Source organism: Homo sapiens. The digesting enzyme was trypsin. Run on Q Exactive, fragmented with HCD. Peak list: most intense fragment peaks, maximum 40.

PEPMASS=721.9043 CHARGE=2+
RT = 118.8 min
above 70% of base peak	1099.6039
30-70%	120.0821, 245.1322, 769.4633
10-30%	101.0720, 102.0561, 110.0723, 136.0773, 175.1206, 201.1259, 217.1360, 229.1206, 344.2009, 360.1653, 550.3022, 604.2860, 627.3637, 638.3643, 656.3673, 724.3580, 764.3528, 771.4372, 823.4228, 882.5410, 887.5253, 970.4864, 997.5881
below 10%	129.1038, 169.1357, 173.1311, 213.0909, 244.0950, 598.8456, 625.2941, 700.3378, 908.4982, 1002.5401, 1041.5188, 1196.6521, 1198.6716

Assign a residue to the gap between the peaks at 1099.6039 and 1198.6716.
The difference is 99.0677, which corresponds to valine (V), residue mass 99.0684.

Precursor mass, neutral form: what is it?
It comes to 1441.794 Da, via (m/z − 1.00728) × 2.

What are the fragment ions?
[(175.1206, "y1+"), (627.3637, "y5+"), (887.5253, "y7+"), (1002.5401, "y8+"), (1099.6039, "y9+"), (550.3022, "y9++"), (1198.6716, "y10+"), (245.1322, "b2+"), (344.2009, "b3+"), (217.1360, "a2+"), (213.0909, "internal PD"), (101.0720, "imm Q"), (120.0821, "imm F")]

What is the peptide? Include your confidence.
FPVPDFLPNQLR (confident)

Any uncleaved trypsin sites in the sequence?
No.